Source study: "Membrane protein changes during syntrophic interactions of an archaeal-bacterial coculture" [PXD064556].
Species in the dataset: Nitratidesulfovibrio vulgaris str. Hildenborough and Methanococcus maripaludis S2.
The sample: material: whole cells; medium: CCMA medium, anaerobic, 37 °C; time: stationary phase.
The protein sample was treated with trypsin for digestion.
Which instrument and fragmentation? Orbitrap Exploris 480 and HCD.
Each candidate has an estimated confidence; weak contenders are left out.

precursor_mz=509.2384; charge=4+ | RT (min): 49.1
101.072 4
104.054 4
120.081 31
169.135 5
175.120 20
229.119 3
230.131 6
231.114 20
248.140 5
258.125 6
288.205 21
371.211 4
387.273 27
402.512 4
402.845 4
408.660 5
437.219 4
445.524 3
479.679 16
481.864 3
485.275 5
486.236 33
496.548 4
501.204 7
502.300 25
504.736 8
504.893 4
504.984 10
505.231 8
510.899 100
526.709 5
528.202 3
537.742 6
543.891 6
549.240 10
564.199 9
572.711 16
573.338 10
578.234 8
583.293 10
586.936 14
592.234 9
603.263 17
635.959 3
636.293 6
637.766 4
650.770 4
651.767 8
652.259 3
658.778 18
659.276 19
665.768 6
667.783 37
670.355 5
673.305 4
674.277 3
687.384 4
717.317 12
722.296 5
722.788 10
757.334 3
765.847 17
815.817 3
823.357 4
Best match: none found
Precursor neutral mass: 2032.924 Da